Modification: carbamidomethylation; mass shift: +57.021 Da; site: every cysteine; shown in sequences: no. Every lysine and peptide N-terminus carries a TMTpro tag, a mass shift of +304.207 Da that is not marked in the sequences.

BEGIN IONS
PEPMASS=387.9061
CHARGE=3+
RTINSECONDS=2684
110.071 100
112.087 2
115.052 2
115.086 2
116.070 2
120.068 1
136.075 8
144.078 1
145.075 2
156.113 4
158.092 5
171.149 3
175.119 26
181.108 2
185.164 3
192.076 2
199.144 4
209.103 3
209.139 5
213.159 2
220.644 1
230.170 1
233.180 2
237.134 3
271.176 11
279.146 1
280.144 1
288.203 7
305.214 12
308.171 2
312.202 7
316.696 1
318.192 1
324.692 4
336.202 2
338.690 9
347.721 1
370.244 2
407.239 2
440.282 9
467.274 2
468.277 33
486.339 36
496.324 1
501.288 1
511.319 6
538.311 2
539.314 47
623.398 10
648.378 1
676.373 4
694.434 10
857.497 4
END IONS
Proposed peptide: YAHVVLR
ID confidence: fairly high
Close rivals: n/a
Molecular formula: C48[13C]7H89N13[15N]2O12 | Mass error: -2.2 ppm | Share of listed intensity explained: 91% | Cleavages seen: 5 of 6 | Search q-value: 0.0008 | Protein: Small ribosomal subunit protein uS13 (RPS18, P62269) | Protein positions: 40-46 | Precursor neutral mass: 1160.696 Da | Order not fixed by the main ion series: none
Annotated peaks:
m/z 110.071: Imm-H
m/z 539.314: b2
m/z 486.339: y4
m/z 468.277: b1
m/z 175.119: y1
m/z 305.214: whole tag
m/z 271.176: y2-NH3
m/z 694.434: y6
m/z 623.398: y5
m/z 440.282: a1
m/z 338.690: b3^2
m/z 136.075: Imm-Y
m/z 312.202: y5^2
m/z 288.203: y2
m/z 511.319: a2
m/z 209.139: int HV-CO
m/z 158.092: y1-NH3
m/z 199.144: int VV
m/z 676.373: b3
m/z 209.103: int AH
m/z 237.134: int HV
m/z 171.149: int VV-CO
m/z 185.164: int VL-CO
m/z 308.171: int AHV
m/z 112.087: Imm-R-NH3
m/z 213.159: int VL
m/z 181.108: int AH-CO
m/z 370.244: y3-NH3
m/z 407.239: int AHVV
m/z 336.202: int HVV
m/z 347.721: y6^2
m/z 648.378: a3

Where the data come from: Organism(s): Homo sapiens. Proteolysis was carried out with trypsin. Instrument: Orbitrap Exploris 480 (fragmentation by HCD).